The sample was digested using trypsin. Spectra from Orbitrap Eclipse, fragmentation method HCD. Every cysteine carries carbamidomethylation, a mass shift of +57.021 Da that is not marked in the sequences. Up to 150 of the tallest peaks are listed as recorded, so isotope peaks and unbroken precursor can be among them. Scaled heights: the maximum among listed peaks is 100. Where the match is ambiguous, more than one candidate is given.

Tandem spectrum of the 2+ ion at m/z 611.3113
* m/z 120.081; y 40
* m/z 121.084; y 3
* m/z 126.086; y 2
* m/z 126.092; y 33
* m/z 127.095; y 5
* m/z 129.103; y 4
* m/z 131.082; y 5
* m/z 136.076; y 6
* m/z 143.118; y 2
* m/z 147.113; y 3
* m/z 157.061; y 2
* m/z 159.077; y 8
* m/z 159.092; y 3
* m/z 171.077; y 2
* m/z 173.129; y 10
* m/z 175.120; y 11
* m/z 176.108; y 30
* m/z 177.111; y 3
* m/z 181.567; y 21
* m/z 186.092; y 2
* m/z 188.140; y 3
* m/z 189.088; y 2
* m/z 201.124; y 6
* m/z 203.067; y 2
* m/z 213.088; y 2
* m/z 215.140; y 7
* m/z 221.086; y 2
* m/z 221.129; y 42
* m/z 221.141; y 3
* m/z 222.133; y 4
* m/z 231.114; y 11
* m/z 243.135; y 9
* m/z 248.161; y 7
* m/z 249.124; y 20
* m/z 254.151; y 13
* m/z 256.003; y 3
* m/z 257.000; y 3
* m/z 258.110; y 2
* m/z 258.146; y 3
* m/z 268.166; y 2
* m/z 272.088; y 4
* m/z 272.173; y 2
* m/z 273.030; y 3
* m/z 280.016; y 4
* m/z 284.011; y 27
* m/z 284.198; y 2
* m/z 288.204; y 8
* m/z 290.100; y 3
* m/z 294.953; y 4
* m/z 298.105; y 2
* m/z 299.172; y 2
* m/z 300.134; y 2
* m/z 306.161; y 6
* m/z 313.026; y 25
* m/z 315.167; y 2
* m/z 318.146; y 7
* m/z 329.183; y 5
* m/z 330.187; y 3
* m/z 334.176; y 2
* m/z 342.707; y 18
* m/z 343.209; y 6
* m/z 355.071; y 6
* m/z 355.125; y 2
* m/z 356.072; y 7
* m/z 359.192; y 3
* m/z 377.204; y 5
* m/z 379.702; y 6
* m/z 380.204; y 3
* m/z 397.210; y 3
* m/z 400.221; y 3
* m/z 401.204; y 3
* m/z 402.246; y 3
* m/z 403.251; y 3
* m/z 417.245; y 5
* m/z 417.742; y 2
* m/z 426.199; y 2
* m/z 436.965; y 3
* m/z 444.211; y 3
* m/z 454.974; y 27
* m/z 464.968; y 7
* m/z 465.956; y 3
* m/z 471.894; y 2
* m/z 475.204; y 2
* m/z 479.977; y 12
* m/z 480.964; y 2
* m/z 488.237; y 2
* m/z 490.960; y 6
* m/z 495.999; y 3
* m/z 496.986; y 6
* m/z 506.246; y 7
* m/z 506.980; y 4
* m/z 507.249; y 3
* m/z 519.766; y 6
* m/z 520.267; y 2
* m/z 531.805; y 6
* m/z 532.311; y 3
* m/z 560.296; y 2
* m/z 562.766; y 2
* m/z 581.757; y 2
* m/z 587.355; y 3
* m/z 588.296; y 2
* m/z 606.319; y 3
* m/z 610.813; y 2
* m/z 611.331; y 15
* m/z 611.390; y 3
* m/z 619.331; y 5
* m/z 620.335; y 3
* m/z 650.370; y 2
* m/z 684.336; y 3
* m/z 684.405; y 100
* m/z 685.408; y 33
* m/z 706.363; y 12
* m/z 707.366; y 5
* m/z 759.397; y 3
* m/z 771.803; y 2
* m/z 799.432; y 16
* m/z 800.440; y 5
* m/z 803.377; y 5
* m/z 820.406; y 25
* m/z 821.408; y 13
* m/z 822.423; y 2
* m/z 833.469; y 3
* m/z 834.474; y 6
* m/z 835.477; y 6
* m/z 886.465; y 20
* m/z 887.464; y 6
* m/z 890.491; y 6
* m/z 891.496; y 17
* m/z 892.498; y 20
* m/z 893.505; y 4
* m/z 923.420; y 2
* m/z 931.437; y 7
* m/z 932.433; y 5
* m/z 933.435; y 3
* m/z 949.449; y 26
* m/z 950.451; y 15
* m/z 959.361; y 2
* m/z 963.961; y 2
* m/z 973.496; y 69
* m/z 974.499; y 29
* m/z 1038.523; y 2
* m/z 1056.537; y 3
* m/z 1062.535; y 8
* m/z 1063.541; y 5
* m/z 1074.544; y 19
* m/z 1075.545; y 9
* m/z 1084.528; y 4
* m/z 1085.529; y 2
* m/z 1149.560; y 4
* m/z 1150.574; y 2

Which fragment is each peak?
[(120.081, "imm(F)"), (121.084, "imm(F) 13C"), (126.092, "imm(K(ac)-NH3)"), (127.095, "imm(K(ac)-NH3) 13C"), (143.118, "imm(K(ac))"), (171.077, "int(TS-H2O)"), (175.120, "y1+"), (189.088, "int(TS)"), (203.067, "int(SD)"), (213.088, "int(DP)"), (215.140, "int(EL-CO)"), (221.129, "a2+"), (222.133, "a2+ 13C"), (231.114, "b2-H2O+"), (243.135, "int(EL)"), (249.124, "b2+"), (268.166, "int(PK[Acetyl])"), (272.088, "int(SSD-H2O)"), (288.204, "y2+"), (290.100, "int(SSD)"), (318.146, "b3-H2O+"), (342.707, "y5++"), (343.209, "y5++ 13C"), (397.210, "int(PK[Acetyl]E)"), (400.221, "y6++"), (417.245, "y3+"), (587.355, "y4+"), (684.405, "y5+"), (685.408, "y5+ 13C"), (799.432, "y6+"), (800.440, "y6+ 13C"), (886.465, "y7+"), (887.464, "y7+ 13C"), (973.496, "y8+"), (974.499, "y8+ 13C"), (1056.537, "y9-H2O+"), (1074.544, "y9+"), (1075.545, "y9+ 13C")]

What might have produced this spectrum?
1. FTSSDPK[Acetyl]ELR [very strong, 99%]

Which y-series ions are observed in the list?
y1, y2, y3, y4, y5, y6, y7, y8 and y9.

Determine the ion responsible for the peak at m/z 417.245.
The peak at m/z 417.245 is y3+: the last 3 residues (ELR), charge 1+.